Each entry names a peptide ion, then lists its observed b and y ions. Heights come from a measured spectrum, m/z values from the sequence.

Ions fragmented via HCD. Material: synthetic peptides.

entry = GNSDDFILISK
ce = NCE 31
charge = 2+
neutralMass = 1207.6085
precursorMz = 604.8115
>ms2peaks
147.113	3169 "y1"
172.072	6025 "b2"
234.145	10000 "y2"
259.104	1099 "b3"
347.229	4346 "y3"
374.131	252 "b4"
418.250	62 "y7²⁺"
460.313	5161 "y4"
489.158	70 "b5"
519.279	215 "y9²⁺"
573.397	2393 "y5"
576.301	463 "y10²⁺"
636.226	136 "b6"
720.465	2310 "y6"
749.310	182 "b7"
835.492	2847 "y7"
862.394	97 "b8"
950.519	1464 "y8"
1037.551	2578 "y9"
//

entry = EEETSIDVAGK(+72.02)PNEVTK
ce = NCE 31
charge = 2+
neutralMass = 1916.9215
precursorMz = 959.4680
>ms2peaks
147.113	875 "y1"
248.160	1100 "y2"
259.092	1682 "b2"
347.229	194 "y3"
388.135	1115 "b3"
476.271	2854 "y4"
489.183	596 "b4"
576.215	319 "b5"
590.314	31 "y5"
687.367	10000 "y6"
689.299	58 "b6"
804.326	493 "b7"
886.415	147 "b16²⁺"
887.483	698 "y7"
903.394	84 "b8"
944.505	4971 "y8"
974.431	244 "b9"
1015.542	4478 "y9"
1114.610	834 "y10"
1229.637	4304 "y11"
1231.569	78 "b11"
1342.721	705 "y12"
1429.753	906 "y13"
1571.707	259 "b14"
//

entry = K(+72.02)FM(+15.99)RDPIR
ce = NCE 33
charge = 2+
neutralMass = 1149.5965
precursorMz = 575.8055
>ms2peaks
175.119	2385 "y1"
288.203	59 "y2"
328.696	111 "y5²⁺"
348.192	329 "b2"
383.681	151 "b5²⁺"
385.256	10000 "y3"
432.208	97 "b6²⁺"
495.227	102 "b3"
500.283	151 "y4"
651.328	55 "b4"
766.355	3142 "b5"
863.408	69 "b6"
976.492	313 "b7"
//

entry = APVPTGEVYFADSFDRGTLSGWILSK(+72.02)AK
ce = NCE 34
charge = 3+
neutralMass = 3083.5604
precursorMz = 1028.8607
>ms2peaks
147.113	1996 "y1"
169.097	10000 "b2"
218.150	1877 "y2"
268.166	2500 "b3"
418.266	1997 "y3"
505.298	3853 "y4"
618.382	2035 "y5"
652.330	673 "b7"
731.466	1165 "y6"
744.930	655 "y13²⁺"
917.545	1006 "y7"
919.494	1606 "y16²⁺"
974.567	462 "y8"
1012.492	1000 "b19²⁺"
1012.526	1000 "y18²⁺"
1061.599	1122 "y9"
1084.518	612 "b21²⁺"
1086.060	2194 "y19²⁺"
1167.592	3467 "y20²⁺"
1217.126	1908 "y21²⁺"
1310.158	2595 "y23²⁺"
1360.682	2666 "y24²⁺"
1409.208	5068 "y25²⁺"
1488.853	765 "y13"
1837.981	1002 "y16"
//

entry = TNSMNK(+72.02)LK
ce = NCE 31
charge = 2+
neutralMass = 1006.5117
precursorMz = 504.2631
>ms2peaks
147.113	9106 "y1"
216.098	5103 "b2"
260.197	5649 "y2"
303.130	1167 "b3"
396.718	1355 "y6²⁺"
431.210	206 "b7²⁺"
453.739	401 "y7²⁺"
460.313	1644 "y3"
548.213	205 "b5"
574.356	4753 "y4"
705.396	1981 "y5"
748.329	159 "b6"
792.428	10000 "y6"
906.471	1003 "y7"
//

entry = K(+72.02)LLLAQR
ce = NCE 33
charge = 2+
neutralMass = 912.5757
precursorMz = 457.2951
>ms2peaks
175.119	2683 "y1"
303.178	380 "y2"
314.207	1963 "b2"
374.215	1752 "y3"
427.292	1306 "b3"
487.299	3770 "y4"
600.383	10000 "y5"
713.467	2939 "y6"
//

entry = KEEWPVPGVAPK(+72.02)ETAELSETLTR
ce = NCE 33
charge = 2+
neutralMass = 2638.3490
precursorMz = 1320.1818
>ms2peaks
175.119	1087 "y1"
258.145	1689 "b2"
276.167	222 "y2"
387.187	596 "b3"
389.251	413 "y3"
490.298	712 "y4"
573.267	3274 "b4"
670.320	1000 "b5"
706.373	787 "y6"
769.388	5225 "b6"
773.902	687 "y13²⁺"
809.420	377 "y14²⁺"
819.457	967 "y7"
923.462	540 "b8"
935.991	2366 "y17²⁺"
948.500	568 "y8"
1019.537	444 "y9"
1022.531	1221 "b9"
1034.052	524 "y19²⁺"
1093.568	1059 "b10"
1120.584	1337 "y10"
1127.092	553 "y20²⁺"
1249.627	770 "y11"
1519.779	258 "b13"
1546.796	5181 "y13"
1617.833	3098 "y14"
1716.901	500 "y15"
1773.923	619 "y16"
1870.976	10000 "y17"
1970.044	371 "y18"
//